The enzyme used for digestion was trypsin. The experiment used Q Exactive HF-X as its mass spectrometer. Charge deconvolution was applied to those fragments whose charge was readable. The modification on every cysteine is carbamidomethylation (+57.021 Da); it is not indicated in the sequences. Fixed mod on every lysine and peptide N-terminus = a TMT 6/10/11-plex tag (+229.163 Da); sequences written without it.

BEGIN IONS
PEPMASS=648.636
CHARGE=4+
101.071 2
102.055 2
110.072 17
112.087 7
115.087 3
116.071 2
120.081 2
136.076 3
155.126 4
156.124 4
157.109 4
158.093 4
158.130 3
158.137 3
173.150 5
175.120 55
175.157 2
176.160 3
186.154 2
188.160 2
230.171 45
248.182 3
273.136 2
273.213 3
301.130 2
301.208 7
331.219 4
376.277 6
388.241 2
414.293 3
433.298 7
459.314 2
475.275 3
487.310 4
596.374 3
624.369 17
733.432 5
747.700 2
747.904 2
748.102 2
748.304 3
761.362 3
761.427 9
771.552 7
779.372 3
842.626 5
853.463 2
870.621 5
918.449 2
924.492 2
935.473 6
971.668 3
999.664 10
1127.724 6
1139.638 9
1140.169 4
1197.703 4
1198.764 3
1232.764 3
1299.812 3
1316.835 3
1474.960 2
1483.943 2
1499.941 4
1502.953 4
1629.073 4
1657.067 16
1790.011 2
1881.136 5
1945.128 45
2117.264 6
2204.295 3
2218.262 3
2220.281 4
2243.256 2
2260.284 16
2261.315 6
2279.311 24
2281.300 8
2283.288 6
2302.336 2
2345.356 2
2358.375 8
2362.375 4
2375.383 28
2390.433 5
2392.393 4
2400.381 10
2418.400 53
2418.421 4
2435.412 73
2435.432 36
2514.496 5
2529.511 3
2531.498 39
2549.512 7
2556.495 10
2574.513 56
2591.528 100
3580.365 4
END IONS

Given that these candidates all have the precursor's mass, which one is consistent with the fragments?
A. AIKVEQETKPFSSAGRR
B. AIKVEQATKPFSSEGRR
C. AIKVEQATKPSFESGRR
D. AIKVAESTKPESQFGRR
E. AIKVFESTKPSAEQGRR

Final answer: C, AIKVEQATKPSFESGRR.

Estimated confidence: 0.99
Assigned peaks: 101.071 -> imm Q; 102.055 -> imm E; 112.087 -> imm R-NH3; 120.081 -> imm F; 157.109 -> y1-H2O; 158.093 -> y1-NH3; 175.120 -> y1; 230.171 -> intact tag; 273.213 -> a1; 301.208 -> b1; 331.219 -> y2; 388.241 -> y3; 414.293 -> b2; 475.275 -> y4; 771.552 -> b3; 842.626 -> a4; 870.621 -> b4; 918.449 -> y8-NH3; 935.473 -> y8; 971.668 -> a5; 999.664 -> b5; 1127.724 -> b6; 1198.764 -> b7; 1299.812 -> b8; 1629.073 -> a9; 1657.067 -> b9; 2117.264 -> b13; 2204.295 -> b14; 2261.315 -> b15; 2400.381 -> b16-NH3; 2591.528 -> precursor